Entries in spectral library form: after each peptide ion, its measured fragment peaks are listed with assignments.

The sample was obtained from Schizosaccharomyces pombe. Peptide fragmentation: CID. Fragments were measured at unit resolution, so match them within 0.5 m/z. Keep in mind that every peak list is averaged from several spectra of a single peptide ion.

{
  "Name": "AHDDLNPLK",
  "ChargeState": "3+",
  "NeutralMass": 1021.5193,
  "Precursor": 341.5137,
  "peak_mz": [129.10, 130.10, 147.20, 179.10, 195.10, 213.10, 226.20, 229.10, 236.20, 244.20, 262.60, 276.60, 285.10, 292.90, 297.00, 299.10, 311.20, 313.10, 317.90, 318.90, 319.60, 323.10, 324.30, 325.00, 325.90, 326.50, 329.80, 331.70, 332.40, 333.50, 334.40, 335.20, 335.80, 357.20, 358.30, 385.20, 439.10, 471.30, 552.30, 584.30],
  "intensity": [7, 10, 16, 15, 11, 16, 19, 10, 15, 34, 40, 14, 43, 32, 10, 7, 12, 19, 8, 11, 7, 78, 48, 91, 21, 12, 11, 26, 32, 100, 8, 8, 14, 93, 7, 9, 14, 21, 19, 12],
  "assignment": ["y1-18", "y1-17", "y1", "", "", "", "", "", "y4^2", "", "", "b5^2", "", "y5^2", "", "", "", "", "", "", "", "", "", "", "", "", "", "", "", "b6^2", "", "", "prec-18^3", "y3", "y3 M+1", "", "b4 or b8^2", "y4", "b5", "y5"]
}
ID confidence: almost certain

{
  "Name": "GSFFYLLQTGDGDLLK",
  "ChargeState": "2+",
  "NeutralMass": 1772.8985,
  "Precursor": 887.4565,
  "peak_mz": [660.40, 661.60, 697.40, 715.30, 717.40, 755.50, 800.80, 810.50, 818.50, 819.70, 826.50, 828.40, 843.70, 852.10, 855.90, 856.60, 860.90, 866.20, 869.70, 870.60, 871.30, 876.00, 878.50, 911.50, 928.50, 929.50, 938.40, 946.30, 956.40, 980.30, 1028.40, 1039.30, 1040.30, 1057.40, 1057.90, 1059.50, 1172.60, 1514.90, 1609.70, 1627.70],
  "intensity": [22, 21, 30, 25, 77, 20, 27, 36, 100, 31, 23, 56, 29, 51, 31, 28, 28, 41, 89, 29, 31, 36, 50, 29, 43, 41, 23, 50, 21, 20, 31, 22, 23, 50, 24, 62, 39, 31, 29, 49],
  "assignment": ["y6", "", "b6-18", "b6", "y7", "", "", "b7-18", "y8", "", "", "b7", "", "", "", "", "", "", "", "", "", "", "prec-18^2", "", "", "", "b8-18", "y9", "b8", "", "", "b9-18", "", "b9", "", "y10", "y11", "b14", "b15-18", "b15"]
}
ID confidence: almost certain